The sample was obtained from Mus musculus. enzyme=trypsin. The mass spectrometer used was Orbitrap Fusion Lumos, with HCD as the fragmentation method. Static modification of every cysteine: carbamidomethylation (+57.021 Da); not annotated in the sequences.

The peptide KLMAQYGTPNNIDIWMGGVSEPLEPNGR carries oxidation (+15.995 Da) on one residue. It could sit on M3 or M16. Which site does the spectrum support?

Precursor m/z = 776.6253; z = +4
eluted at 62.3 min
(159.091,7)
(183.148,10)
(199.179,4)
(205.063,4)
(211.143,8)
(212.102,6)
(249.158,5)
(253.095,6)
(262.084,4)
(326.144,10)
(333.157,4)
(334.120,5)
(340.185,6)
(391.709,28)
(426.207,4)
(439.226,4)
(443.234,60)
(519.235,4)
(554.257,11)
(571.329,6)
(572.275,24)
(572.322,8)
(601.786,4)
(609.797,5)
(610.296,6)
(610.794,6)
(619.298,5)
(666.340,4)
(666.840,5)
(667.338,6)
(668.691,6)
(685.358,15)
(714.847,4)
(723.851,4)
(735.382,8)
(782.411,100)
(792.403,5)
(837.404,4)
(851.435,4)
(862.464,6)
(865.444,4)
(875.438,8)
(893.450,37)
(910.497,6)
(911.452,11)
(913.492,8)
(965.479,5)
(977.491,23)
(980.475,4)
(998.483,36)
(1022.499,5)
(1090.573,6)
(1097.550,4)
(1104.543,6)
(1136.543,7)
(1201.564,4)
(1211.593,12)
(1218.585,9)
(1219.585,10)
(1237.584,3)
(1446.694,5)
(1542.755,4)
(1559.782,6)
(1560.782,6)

The modification lies on M16, hence KLMAQYGTPNNIDIWM(ox)GGVSEPLEPNGR. The evidence from b5 at 572.322, b6 at 735.382 and b11 at 1218.585 fits M16 and not M3.

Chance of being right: 99%
Ion assignments: 159.09 is imm(W) | 183.15 is internal-PL-CO | 205.06 is internal-M(ox)G | 211.14 is internal-PL | 212.10 is internal-PN | 262.08 is internal-M(ox)GG | 326.14 is internal-PNN | 334.12 is internal-WM(ox) | 340.19 is internal-EPL | 391.71 is y7++ | 426.21 is y4-NH3 | 439.23 is internal-PNNI | 443.23 is y4 | 554.26 is internal-PNNID | 572.28 is y5 | 572.32 is b5 | 609.80 is b11++ | 610.30 is b11++ iso1 | 610.79 is b11++ iso2 | 666.34 is b12++ | 666.84 is b12++ iso1 | 667.34 is internal-PNNIDI | 685.36 is y6 | 714.85 is b13-H2O++ | 723.85 is b13++ | 735.38 is b6 | 782.41 is y7 | 792.40 is b7 | 875.44 is b8-H2O | 893.45 is b8 | 911.45 is y8 | 980.48 is y9-H2O | 998.48 is y9 | 1097.55 is y10 | 1104.54 is b10 | 1201.56 is b11-NH3 | 1211.59 is y12 | 1218.59 is b11 | 1219.59 is b11 iso1 | 1446.69 is b13 | 1542.76 is b14-NH3 | 1559.78 is b14 | 1560.78 is b14 iso1